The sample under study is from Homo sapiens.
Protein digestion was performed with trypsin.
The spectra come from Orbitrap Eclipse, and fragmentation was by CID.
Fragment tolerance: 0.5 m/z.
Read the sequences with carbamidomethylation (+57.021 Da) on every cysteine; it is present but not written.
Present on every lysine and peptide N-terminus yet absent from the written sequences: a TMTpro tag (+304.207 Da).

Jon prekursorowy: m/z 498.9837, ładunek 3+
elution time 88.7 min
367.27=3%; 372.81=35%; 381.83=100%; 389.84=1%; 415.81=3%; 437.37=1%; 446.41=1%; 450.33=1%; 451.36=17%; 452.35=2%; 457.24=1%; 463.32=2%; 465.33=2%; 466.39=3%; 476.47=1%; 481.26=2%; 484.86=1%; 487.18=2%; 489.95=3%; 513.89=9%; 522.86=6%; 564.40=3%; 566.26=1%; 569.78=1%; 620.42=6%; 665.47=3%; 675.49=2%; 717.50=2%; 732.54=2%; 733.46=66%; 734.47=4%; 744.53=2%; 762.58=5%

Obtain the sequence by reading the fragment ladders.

Taking the precursor at m/z 498.9837 with its charge of 3+, we get a neutral mass of 1493.929 Da.

The y series is read from the C-terminus and starts from water plus a proton (19.018):
y1 451.36: +432.34 = K(+304.21)
y2 564.40: +113.04 = L/I
y3 665.47: +101.07 = T
y4 762.58: +97.11 = P
Taking the last y ion from MH+ leaves 732.36 = a stretch of undetermined residues

Beginning at a proton (1.007), read the b ions from the N-terminus:
b ion 620.42: +619.41 = possibly E + W, after taking off the terminal +304.21 (order not shown)
b ion 733.46: +113.04 = L/I

That gives [gap 619.41]LPTLK; these steps do not settle the rest. I and L are not distinguished.

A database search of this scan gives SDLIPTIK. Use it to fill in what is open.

The gap of 619.41 is [+304.2071]-SDL, calculated 619.350.
Whole peptide: calculated 1493.931 Da, measured 1493.929.

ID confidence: almost certain
Peak assignments:
* 451.36 = y1
* 564.40 = y2
* 665.47 = y3
* 762.58 = y4
* 381.83 = y4^2+
* 620.42 = b3
* 733.46 = b4
* 367.27 = b4^2+
* 415.81 = b5^2+
* 466.39 = b6^2+
* 522.86 = b7^2+
* 744.53 = y4-18
* 372.81 = y4-18^2+
* 513.89 = b7-18^2+
* 452.35 = y1 13C
* 734.47 = b4 13C